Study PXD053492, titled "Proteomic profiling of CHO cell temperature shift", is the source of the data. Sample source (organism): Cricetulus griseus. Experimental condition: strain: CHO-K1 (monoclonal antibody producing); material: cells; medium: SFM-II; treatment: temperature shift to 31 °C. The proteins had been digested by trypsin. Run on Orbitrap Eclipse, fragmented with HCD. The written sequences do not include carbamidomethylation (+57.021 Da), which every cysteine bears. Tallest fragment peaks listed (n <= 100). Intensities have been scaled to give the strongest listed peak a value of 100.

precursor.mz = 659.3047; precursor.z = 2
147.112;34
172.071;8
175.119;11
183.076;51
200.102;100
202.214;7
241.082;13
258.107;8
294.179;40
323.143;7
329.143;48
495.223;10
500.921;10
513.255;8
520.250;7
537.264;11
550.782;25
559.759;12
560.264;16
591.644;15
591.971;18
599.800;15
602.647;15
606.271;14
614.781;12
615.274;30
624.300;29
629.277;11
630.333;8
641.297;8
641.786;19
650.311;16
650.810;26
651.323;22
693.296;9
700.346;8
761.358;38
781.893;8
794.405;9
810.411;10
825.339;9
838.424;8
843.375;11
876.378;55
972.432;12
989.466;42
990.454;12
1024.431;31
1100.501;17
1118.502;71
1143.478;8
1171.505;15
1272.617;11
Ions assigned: 147.112 = y(1) +K, 294.179 = y(2) +F, 537.264 = y(4) +NE, 624.300 = y(5) +S, 761.358 = y(6) +H, 876.378 = y(7) +D, 989.466 = y(8) +I, 1118.502 = y(9) +E, 559.759 = y(9)++, 200.102 = b(2) +AQ, 329.143 = b(3) +E, 1024.431 = b(9), 1171.505 = b(10) +F, 520.250 = y(4)-NH3, 972.432 = y(8)-NH3, 1100.501 = y(9)-H2O, 614.781 = y(10)-H2O++, 615.274 = y(10)-NH3++, 183.076 = b(2)-NH3, 650.311 = parent-H2O++, 258.107 = internal QE, 560.264 = y(9)++ isotope, 650.810 = parent-H2O++ isotope
Shortlist:
  AQEIDHSNEFK, 0.99
Mods: none
Theoretical neutral mass: 1316.5997 Da
Precursor error: -3.7 ppm
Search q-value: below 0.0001
Source protein: Isovaleryl-CoA dehydrogenase, mitochondrial (Ivd, A0A9J7G720)
Species: Cricetulus griseus
Neutral mass: 1316.595 Da